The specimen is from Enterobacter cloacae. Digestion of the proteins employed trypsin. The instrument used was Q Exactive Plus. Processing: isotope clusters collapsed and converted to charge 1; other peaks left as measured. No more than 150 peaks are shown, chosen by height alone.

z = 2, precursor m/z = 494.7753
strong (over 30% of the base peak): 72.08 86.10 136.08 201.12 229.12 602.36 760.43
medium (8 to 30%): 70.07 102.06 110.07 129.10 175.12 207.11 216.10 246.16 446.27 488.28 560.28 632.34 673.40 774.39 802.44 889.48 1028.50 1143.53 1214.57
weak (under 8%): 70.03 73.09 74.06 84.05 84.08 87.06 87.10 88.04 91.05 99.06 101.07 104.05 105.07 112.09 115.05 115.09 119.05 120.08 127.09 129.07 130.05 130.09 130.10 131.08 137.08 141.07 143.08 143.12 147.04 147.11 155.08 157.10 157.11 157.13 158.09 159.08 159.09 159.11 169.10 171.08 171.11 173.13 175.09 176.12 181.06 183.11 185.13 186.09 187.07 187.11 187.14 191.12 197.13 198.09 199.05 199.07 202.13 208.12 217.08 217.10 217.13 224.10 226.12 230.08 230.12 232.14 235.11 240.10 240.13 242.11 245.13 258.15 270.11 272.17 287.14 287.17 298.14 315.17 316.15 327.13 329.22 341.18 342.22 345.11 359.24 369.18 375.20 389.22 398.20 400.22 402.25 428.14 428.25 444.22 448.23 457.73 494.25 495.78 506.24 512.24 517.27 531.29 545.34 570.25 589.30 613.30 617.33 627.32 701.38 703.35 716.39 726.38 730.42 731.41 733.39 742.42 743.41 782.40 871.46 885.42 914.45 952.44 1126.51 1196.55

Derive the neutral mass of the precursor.
With 1.00728 as the proton mass, (m/z − 1.00728) × 2 = 987.536 Da.

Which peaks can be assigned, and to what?
y1 at 175.12; y2 at 246.16; y3 at 359.24; y4 at 446.27; y5 at 545.34; y6 at 602.36; y7 at 673.40; y8 at 760.43; y9 at 889.48; b2 at 229.12; b3 at 316.15; y1-H2O at 157.11; y1-NH3 at 158.09; y3-NH3 at 342.22; y8-H2O at 742.42; y9-H2O at 871.46; b3-H2O at 298.14; b4-H2O at 369.18; a2 at 201.12; AG-CO internal at 101.07; AG internal at 129.07; GV-CO internal at 129.10; SA-CO internal at 131.08; SA-H2O internal at 141.07; GV internal at 157.10; LA-CO internal at 157.13; SA internal at 159.08; VS-CO internal at 159.11; VS-H2O internal at 169.10; LA internal at 185.13; VS internal at 187.11; SAG-H2O internal at 198.09; ES-H2O internal at 199.07; SAG internal at 216.10; ES internal at 217.08; SAGV internal at 315.17; imm V at 72.08; imm E-H2O at 84.05; imm L/I at 86.10; imm E at 102.06; imm R-NH3 at 112.09; imm V+i at 73.09; imm L/I+i at 87.10; y1+i at 176.12; a2+i at 202.13; SAG internal+i at 217.10; b2+i at 230.12

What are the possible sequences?
VESAGVSLAR
Probability: 0.99

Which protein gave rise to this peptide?
Molybdopterin-synthase adenylyltransferase (moeB, A0A7H8UJ33), residues 88 to 97.

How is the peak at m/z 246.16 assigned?
m/z 246.16 represents y2, namely the last 2 residues (AR), charge 1+.